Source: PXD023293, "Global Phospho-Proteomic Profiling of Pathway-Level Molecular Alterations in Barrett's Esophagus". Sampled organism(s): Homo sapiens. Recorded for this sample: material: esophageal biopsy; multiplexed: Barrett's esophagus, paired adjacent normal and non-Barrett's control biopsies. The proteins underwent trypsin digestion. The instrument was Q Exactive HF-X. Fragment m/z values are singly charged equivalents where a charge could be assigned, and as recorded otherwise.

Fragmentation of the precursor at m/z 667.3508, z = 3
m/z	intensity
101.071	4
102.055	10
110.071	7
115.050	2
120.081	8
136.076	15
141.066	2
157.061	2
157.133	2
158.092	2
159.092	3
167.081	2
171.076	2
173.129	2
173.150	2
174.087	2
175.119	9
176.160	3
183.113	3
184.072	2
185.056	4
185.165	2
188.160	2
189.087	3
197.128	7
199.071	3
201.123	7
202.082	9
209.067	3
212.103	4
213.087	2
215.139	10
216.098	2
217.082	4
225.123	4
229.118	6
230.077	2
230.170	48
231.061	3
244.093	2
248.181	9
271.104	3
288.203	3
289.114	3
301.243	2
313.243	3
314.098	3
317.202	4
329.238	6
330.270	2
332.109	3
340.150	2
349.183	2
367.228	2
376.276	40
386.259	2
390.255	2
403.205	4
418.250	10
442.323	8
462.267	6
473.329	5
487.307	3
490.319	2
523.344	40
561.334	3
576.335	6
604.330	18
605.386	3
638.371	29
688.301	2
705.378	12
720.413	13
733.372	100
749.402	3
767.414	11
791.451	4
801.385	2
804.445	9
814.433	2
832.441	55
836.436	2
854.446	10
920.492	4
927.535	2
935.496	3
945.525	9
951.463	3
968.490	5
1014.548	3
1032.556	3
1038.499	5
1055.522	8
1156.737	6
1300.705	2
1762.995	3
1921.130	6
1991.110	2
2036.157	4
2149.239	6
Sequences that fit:
1. (+229.16)-STWEVISNSEDFK(+229.16) (0.99)
Modifications: a TMT 6/10/11-plex tag on the N-terminus and a TMT 6/10/11-plex tag on K13 | Molecular formula: C84[13C]8H140N18[15N]2O29 | Monoisotopic mass: 1999.0304 Da | Precursor error: +0.1 ppm | Explained intensity: 69% | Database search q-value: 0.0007 | Protein: Calcium-activated chloride channel regulator 4 (CLCA4, Q14CN2) | Protein's organism: Homo sapiens | Residues the ladder does not order: none
Identified fragments:
mz,ion
733.372,b4
832.441,b5
230.170,whole tag
376.276,y1
523.344,y2
638.371,y3
604.330,b3
705.378,a4
767.414,y4
854.446,y5
418.250,b2
102.055,immonium E
804.445,a5
945.525,b6
202.082,internal SN
120.081,immonium F
1055.522,y7
201.123,internal IS
576.335,a3
229.118,internal EV
1038.499,y7-NH3
968.490,y6
317.202,b1
217.082,internal SE
749.402,y4-H2O
271.104,internal SNS-H2O
159.092,immonium W
1014.548,b7-H2O
199.071,internal SE-H2O
189.087,internal SE-CO
289.114,internal SNS
314.098,internal SED-H2O
183.113,internal IS-H2O
1032.556,b7
951.463,y6-NH3
332.109,internal SED
174.087,internal SN-CO
184.072,internal SN-H2O
173.129,internal IS-CO
390.255,a2
836.436,y5-H2O
814.433,b5-H2O